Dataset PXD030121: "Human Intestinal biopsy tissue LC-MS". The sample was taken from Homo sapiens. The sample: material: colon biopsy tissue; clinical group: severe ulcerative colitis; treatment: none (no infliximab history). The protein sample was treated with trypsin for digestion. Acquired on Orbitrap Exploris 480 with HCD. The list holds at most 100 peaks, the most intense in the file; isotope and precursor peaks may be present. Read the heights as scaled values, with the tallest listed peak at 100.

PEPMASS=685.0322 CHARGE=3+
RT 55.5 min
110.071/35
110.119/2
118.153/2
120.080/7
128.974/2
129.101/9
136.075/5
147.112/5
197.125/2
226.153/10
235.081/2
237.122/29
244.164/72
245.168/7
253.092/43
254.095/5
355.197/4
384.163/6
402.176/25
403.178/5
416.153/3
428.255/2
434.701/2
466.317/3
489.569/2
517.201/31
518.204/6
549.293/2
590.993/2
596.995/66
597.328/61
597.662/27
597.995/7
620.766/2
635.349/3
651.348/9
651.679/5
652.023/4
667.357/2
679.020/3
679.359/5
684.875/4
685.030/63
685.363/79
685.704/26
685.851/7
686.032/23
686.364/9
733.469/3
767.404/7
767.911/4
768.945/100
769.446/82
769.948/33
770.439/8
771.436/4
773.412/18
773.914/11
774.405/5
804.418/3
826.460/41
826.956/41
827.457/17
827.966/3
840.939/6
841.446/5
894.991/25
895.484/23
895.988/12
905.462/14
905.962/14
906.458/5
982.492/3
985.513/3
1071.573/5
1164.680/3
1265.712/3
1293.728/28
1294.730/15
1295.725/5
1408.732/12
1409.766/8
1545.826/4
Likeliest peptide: TYHDPVLRPGILGNFEPK
Confidence: 99%
Modified residues: none
Theoretical neutral mass: 2052.0793 Da
Precursor mass error: -2.2 ppm
Backbone bonds with an ion: 10 of 17
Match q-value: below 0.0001
Protein match: N-acetylgalactosaminyltransferase 7 (GALNT7, Q86SF2)
Location: 121-138
Organism: Homo sapiens
Order taken from the database: P5-R8, P9-I11, L12-N14
Peak identities:
ion	m/z
immonium H	110.071
immonium F	120.080
y1-18	129.101
immonium Y	136.075
y1	147.112
int(PV)	197.125
y2-18	226.153
a2	237.122
y2	244.164
y2 M+1	245.168
int(HD)	253.092
int(HD) M+1	254.095
y3-18	355.197
b3-18	384.163
b3	402.176
b3 M+1	403.178
int(YHD)	416.153
b4	517.201
b4 M+1	518.204
y16^3+	596.995
y16^3+ M+1	597.328
y16^3+ M+2	597.662
y16^3+ M+3	597.995
y17^3+	651.348
y17^3+ M+1	651.679
parent-18^3+	679.020
parent-17^3+	679.359
parent^3+	685.030
parent^3+ M+1	685.363
parent^3+ M+2	685.704
parent^3+ M+3	686.032
b14^2+	767.404
b14^2+ M+1	767.911
y14^2+	768.945
y14^2+ M+1	769.446
y14^2+ M+2	769.948
y7	804.418
y15^2+	826.460
y15^2+ M+1	826.956
y15^2+ M+2	827.457
y15^2+ M+3	827.966
b15^2+	840.939
b15^2+ M+1	841.446
y16^2+	894.991
b16^2+	905.462
b16^2+ M+1	905.962
b16^2+ M+2	906.458
b8	982.492
y10	1071.573